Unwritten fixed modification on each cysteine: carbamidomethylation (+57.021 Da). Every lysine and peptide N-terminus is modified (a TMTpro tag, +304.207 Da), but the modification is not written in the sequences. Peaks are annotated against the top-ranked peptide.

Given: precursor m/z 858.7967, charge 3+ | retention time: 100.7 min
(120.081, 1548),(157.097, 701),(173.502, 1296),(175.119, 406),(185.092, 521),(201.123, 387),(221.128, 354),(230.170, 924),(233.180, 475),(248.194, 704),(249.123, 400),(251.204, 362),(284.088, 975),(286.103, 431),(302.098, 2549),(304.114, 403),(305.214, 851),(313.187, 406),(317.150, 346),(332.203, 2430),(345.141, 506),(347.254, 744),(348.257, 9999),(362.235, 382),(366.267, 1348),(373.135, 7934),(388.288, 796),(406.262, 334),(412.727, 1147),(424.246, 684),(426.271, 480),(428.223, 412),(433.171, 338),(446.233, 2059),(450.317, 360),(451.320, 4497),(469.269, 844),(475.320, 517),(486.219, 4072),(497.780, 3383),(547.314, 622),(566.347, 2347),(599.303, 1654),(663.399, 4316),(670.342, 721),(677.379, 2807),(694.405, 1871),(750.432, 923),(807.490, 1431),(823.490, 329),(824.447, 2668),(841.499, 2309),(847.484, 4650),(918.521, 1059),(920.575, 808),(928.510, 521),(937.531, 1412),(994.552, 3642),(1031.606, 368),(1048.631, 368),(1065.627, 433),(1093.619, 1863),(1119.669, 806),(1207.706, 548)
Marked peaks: 451.320 -> y(1) +K, 566.347 -> y(2) +D, 663.399 -> y(3) +P, 332.203 -> y(3)^2+, 750.432 -> y(4) +S, 847.484 -> y(5) +P, 424.246 -> y(5)^2+, 918.521 -> y(6) +A, 362.235 -> b(1) +G, 475.320 -> b(2) +L, 677.379 -> b(4) +SD, 824.447 -> b(5) +F, 937.531 -> b(6) +L, 994.552 -> b(7) +G, 1093.619 -> b(8) +V, 1065.627 -> a(8), 286.103 -> internal SDT-H2O, 304.114 -> internal SDT, 120.081 -> immonium F, 305.214 -> intact tag
Peptide: GLSDFLGVISDTFAPSPDK - 90%
Theoretical neutral mass: 2573.3874 Da | Precursor mass error: -7.4 ppm | Intensity explained: 40% | Cleavages seen: 13 of 18 | Protein: BSD domain containing 1 (Bsdc1, A0A8I6AS17) | Organism: Rattus norvegicus

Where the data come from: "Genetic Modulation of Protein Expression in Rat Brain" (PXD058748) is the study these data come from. Derived from Rattus norvegicus. Conditions of this sample: material: whole brain. The protease here was trypsin. Measured on Orbitrap Fusion (HCD).